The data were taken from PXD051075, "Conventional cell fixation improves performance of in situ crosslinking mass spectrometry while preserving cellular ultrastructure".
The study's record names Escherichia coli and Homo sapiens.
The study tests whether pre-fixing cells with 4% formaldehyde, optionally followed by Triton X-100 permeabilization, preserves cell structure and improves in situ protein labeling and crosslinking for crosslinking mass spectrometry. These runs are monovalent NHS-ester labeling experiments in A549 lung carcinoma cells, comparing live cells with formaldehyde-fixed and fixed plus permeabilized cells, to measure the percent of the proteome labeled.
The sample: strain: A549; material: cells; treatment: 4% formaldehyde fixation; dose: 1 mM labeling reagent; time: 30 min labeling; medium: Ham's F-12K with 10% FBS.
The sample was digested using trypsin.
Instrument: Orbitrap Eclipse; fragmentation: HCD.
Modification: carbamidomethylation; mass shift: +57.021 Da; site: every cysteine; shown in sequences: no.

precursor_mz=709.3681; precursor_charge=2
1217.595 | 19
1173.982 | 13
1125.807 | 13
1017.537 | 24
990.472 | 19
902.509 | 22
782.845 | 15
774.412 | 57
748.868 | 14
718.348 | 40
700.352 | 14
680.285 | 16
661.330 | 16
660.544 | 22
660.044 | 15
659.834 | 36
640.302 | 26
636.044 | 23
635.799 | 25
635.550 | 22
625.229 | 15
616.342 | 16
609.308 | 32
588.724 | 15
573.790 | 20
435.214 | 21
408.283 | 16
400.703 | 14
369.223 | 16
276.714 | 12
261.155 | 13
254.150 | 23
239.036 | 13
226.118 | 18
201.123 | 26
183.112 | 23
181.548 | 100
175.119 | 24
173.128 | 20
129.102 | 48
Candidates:
* VTAEDKGTGNK[Propionyl]NK (0.85)
* another sequence or form (0.15)
Mods: propionylation on K11
Molecular formula: C58H100N18O23
Precursor mass error: +0.5 ppm
From protein: Endoplasmic reticulum chaperone BiP (HSPA5, P11021)
Location: 511-523
Species: Homo sapiens
Observed mass: 1416.722 Da
Order taken from the database: G7-T8, G9-K11, N12-K13
Peak assignments: 129.10 y1-H2O, 173.13 a2, 183.11 b2-H2O, 201.12 b2, 254.15 b3-H2O, 261.16 y2, 573.79 y10^2+, 609.31 y11^2+, 616.34 y5, 659.83 y12^2+, 700.35 prec-H2O^2+, 774.41 y7, 902.51 y8, 1017.54 y9, 1217.60 y11